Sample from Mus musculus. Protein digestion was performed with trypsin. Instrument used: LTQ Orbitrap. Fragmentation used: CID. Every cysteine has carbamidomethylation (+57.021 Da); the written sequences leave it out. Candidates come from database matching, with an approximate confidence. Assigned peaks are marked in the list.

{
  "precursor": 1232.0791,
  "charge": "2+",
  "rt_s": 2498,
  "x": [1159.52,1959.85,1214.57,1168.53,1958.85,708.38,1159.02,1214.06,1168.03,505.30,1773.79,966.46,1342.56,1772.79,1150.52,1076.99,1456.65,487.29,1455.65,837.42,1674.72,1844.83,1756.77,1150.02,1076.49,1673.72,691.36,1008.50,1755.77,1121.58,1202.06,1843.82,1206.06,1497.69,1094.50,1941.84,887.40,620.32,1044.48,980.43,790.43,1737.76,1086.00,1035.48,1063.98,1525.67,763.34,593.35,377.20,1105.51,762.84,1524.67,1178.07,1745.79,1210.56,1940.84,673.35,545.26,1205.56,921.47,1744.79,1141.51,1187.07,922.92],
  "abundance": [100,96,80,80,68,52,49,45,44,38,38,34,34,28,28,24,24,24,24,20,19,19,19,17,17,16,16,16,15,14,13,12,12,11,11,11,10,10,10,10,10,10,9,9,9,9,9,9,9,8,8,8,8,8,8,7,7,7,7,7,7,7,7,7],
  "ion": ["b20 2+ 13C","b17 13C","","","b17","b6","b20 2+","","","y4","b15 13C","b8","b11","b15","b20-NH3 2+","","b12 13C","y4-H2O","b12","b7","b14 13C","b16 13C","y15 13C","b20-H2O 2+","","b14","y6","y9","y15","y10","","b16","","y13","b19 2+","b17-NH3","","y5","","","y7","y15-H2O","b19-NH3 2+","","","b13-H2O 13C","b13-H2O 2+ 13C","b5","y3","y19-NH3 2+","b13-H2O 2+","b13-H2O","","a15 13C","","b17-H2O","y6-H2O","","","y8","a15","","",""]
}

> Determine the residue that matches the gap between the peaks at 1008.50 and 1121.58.
Taking the difference yields 113.08, in agreement with leucine or isoleucine (L/I), residue mass 113.08.

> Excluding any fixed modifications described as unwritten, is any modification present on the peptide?
None to report.

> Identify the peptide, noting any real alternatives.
{"VHTVRDEECSELSMVADKTEK": "98%"}

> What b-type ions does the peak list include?
b5, b6, b7, b8, b11, b12, b14, b15, b16, b17, b19 and b20.